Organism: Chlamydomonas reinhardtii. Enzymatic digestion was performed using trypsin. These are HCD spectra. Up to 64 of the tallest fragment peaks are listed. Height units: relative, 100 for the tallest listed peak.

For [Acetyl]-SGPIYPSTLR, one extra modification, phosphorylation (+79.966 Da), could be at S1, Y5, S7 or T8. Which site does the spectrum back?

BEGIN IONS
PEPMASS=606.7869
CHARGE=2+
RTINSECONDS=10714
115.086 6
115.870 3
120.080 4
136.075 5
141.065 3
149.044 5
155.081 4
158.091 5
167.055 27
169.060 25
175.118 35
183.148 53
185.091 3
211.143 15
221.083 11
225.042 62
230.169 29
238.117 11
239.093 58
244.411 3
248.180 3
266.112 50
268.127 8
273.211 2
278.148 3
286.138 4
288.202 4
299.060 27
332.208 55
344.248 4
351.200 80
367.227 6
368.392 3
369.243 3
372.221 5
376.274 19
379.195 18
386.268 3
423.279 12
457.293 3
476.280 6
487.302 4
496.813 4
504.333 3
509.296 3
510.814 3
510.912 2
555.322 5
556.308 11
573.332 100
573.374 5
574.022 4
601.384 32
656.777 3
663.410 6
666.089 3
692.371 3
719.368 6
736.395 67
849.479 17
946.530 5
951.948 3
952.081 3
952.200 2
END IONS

It is S1, and not Y5, that fits y6 at 736.395, y7 at 849.479 and y8 at 946.530. What is seen for y5 at 573.332, y6 at 736.395 and y7 at 849.479 fits S1 and does not fit S7. On the basis of y5 at 573.332, y6 at 736.395 and y7 at 849.479, the site that fits is S1, not T8. The modification lies on S1, hence [Acetyl]-S[Phospho]GPIYPSTLR.

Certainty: firm, 99%
Marked peaks: {"imm. Y": 136.075, "y1-NH3": 158.091, "b2-H3PO4": 169.060, "y1": 175.118, "b3-H3PO4": 266.112, "int(PST-H2O)": 268.127, "int(PST)": 286.138, "y2": 288.202, "y3-NH3": 372.221, "b4-H3PO4": 379.195, "y4": 476.280, "y5-H2O": 555.322, "y5-NH3": 556.308, "y5": 573.332, "y6-NH3": 719.368, "y6": 736.395, "y7": 849.479, "y8": 946.530}